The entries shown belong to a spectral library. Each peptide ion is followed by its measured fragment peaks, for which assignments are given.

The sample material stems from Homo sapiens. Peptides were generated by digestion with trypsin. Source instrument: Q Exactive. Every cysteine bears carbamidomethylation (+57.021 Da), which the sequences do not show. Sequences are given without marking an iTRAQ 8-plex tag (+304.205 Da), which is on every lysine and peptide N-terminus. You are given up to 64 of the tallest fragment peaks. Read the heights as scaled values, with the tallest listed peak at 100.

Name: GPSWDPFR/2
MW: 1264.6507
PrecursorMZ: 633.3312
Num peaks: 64
110.072 3
112.087 4 imm(R-NH3)
127.087 3
130.065 2
130.097 2
136.076 2
139.087 3
141.093 6
141.102 2
143.100 7
145.100 7
145.111 3
147.109 6
149.116 3
157.097 2 internal PS-CO
158.092 5 y1-NH3
159.092 5 imm(W)
159.104 3
161.111 3
163.111 3
175.119 47 y1
185.092 2 internal PS
190.098 3
201.183 21
203.184 9
205.190 6
217.133 11 internal PF-CO
219.194 9
221.194 4
223.201 2
245.128 7 internal PF
262.155 4
300.136 4
305.161 8 y2-NH3
305.210 4
322.187 2 y2
328.134 3
332.172 4
359.207 3
362.231 21 b1
401.230 6 y3-H2O
402.213 16 y3-NH3
418.293 5
419.240 100 y3
451.316 7
452.277 2
486.200 2 internal PSWD
501.332 2
517.241 2 y4-NH3
518.325 2 a3
519.339 3
546.314 3 b3
571.393 6
621.418 2
695.361 2
704.401 2
788.475 3
847.422 14 b5
904.432 4 y7
944.430 2
960.553 2
961.438 19
1119.550 2
1123.627 2
Conf.: 95%

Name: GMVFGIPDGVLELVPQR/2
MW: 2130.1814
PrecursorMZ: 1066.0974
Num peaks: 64
110.072 20
136.076 16
138.055 10
139.086 14
141.093 18
141.102 14
143.100 22
145.100 28
145.111 15
147.109 24
149.116 10
159.092 10
159.104 8
162.094 8
163.111 9
169.133 10 internal VP-CO
175.119 35 y1
183.149 9
197.129 9 internal VP
201.183 59
203.184 27
205.190 17
213.086 9 internal PD
219.193 31
221.195 13
223.200 8
226.119 15 internal PQ
255.087 13
259.093 16
270.108 10 internal PDG
305.208 22
362.231 85 b1
369.176 8 internal PDGV
383.204 20 y3-NH3
400.230 48 y3
417.273 8
418.294 14
451.316 29
452.275 9
465.278 39 a2
492.272 9
493.272 100 b2
499.297 8 y4
522.352 8
564.343 34 a3
592.341 54 b3
611.307 8 internal PDGVLE
612.386 24 y5
686.375 10
711.412 10 a4
739.413 26 b4
740.407 7
796.430 67 b5
823.446 7
881.519 20 a6
909.517 38 b6
912.458 7
1010.600 79 y9
1222.680 61 y11
1224.660 7
1392.783 16 y13
1539.849 18 y14
1638.899 10
1826.983 22
Conf.: 99%

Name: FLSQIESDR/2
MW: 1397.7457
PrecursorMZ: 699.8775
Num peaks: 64
101.071 13 imm(Q)
102.055 12 imm(E)
110.072 17
133.043 12
139.087 19
141.093 27
141.102 15
143.100 40
145.100 34
145.110 26
147.109 33
149.116 18
157.097 11
158.092 17 y1-NH3
159.104 11
161.110 13
163.111 18
175.119 92 y1
185.092 15
199.108 22
201.183 100
203.184 40
205.190 27
213.087 41
216.098 12
219.193 53
221.195 22
223.201 13
227.102 22
262.086 15
290.081 13
304.226 14
305.208 52
314.133 13
365.214 16
376.247 20
377.178 24 y3
390.298 12
403.729 11
418.294 68
424.283 15 a1
433.267 44
451.315 95
452.272 40
506.220 12 y4
532.336 26
537.369 13 a2
564.400 24
565.360 50 b2
580.359 21
604.356 12
635.438 20
660.394 23
664.431 18
709.402 12
729.420 15
747.438 17
750.466 21
778.474 35
780.456 15 b4
806.454 25
834.397 26 y7
947.476 30 y8
1094.548 79
Conf.: 99%